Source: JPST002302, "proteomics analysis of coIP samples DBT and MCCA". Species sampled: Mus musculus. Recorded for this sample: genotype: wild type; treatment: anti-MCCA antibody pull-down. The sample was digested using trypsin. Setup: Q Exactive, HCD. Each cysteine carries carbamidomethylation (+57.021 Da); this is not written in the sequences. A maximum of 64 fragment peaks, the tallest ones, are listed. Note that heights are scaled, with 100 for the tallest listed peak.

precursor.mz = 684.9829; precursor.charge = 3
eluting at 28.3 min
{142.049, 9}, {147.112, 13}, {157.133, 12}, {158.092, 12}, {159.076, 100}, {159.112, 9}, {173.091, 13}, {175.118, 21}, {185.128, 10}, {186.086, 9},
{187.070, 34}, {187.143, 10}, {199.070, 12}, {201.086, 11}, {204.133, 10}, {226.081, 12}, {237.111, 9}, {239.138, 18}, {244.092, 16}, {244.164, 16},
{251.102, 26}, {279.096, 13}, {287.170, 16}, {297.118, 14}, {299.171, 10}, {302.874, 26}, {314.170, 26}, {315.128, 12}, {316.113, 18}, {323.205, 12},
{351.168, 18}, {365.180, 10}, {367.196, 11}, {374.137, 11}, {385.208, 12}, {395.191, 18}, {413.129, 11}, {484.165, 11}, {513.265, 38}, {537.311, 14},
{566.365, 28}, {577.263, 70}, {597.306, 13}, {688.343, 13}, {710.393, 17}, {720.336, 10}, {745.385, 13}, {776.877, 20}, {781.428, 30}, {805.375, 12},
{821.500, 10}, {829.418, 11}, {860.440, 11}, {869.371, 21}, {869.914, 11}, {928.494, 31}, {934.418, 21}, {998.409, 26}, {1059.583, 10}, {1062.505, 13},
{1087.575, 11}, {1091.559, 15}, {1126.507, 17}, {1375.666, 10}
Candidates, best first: {"NAEN[Deamidated]AIEALKEYEPEM[Oxidation]GK": "fairly confident, 95%"}
Modified residues: deamidation on N4 and oxidation on M16
Elemental formula: C87H137N21O34S
Precursor error: -4.3 ppm
Bond coverage: 11 of 17
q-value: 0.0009
Measured neutral mass: 2051.927 Da
Peak labels:
- 147.112: y1
- 158.092: a2
- 186.086: b2
- 204.133: y2
- 287.170: y3-CH4SO
- 297.118: b3-H2O
- 314.170: int. AIE
- 315.128: b3
- 316.113: int. AEN[Deamidated]
- 351.168: y3
- 374.137: int. PEM[Oxidation]
- 385.208: int. AIEA
- 413.129: b4-NH3
- 484.165: b5-NH3
- 513.265: y5-CH4SO
- 577.263: y5
- 720.336: y12++
- 776.877: y13++
- 869.371: y7
- 869.914: y15++
- 998.409: y8
- 1062.505: y9-CH4SO
- 1126.507: y9
- 1375.666: y12-CH4SO